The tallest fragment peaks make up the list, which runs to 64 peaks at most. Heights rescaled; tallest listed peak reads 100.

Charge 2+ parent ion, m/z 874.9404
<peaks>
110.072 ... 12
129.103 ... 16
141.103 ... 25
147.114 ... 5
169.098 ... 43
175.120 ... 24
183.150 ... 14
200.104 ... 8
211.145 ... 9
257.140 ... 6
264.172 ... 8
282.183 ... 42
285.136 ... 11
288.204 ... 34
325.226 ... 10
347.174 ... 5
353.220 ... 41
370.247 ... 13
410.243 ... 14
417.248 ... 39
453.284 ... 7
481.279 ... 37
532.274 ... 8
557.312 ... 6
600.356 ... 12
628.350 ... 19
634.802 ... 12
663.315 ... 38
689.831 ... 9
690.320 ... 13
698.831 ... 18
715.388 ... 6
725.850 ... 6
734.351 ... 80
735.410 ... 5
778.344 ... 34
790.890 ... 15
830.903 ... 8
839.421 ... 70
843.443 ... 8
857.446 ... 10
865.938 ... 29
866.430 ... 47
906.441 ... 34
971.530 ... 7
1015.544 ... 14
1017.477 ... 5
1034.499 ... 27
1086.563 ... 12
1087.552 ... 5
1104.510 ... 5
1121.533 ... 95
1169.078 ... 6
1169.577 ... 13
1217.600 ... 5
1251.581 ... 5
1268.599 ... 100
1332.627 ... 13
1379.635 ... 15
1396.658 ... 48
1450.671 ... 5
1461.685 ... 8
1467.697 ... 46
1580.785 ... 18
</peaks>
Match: APIAQFSQKDMDELR
Estimated probability: 50%
Also possible: APIAQFSQKDMDEIR (50%)
Leucine and isoleucine cannot be told apart here.
Labelled peaks for the leading candidate:
- 141.103: a2
- 169.098: b2
- 175.120: y1
- 183.150: int PI-CO
- 200.104: int AQ
- 211.145: int PI
- 264.172: b3-H2O
- 282.183: b3
- 288.204: y2
- 325.226: a4
- 347.174: int AQF
- 353.220: b4
- 410.243: int PIAQ
- 417.248: y3
- 453.284: a5
- 481.279: b5
- 532.274: y4
- 557.312: int PIAQF
- 600.356: a6
- 628.350: b6
- 634.802: y10²⁺
- 663.315: y5
- 689.831: y11-H2O²⁺
- 690.320: y11-NH3²⁺
- 698.831: y11²⁺
- 734.351: y12²⁺
- 778.344: y6
- 790.890: y13²⁺
- 830.903: y14-NH3²⁺
- 839.421: y14²⁺
- 843.443: b8
- 865.938: p-H2O²⁺
- 866.430: p-NH3²⁺
- 906.441: y7
- 971.530: b9
- 1017.477: y8-NH3
- 1034.499: y8
- 1086.563: b10
- 1104.510: y9-NH3
- 1121.533: y9
- 1217.600: b11
- 1251.581: y10-NH3
- 1268.599: y10
- 1332.627: b12
- 1379.635: y11-NH3
- 1396.658: y11
- 1450.671: y12-NH3
- 1461.685: b13
- 1467.697: y12
- 1580.785: y13

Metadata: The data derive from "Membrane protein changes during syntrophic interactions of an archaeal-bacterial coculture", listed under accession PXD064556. The study covers Nitratidesulfovibrio vulgaris str. Hildenborough and Methanococcus maripaludis S2. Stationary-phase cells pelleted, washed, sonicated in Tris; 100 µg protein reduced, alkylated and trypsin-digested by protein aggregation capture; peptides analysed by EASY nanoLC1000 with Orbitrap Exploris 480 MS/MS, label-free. Recorded for this sample: material: whole cells; medium: CCMA medium, anaerobic, 37 °C; time: stationary phase. Cleaved with trypsin. Fragmentation: HCD; instrument: Orbitrap Exploris 480.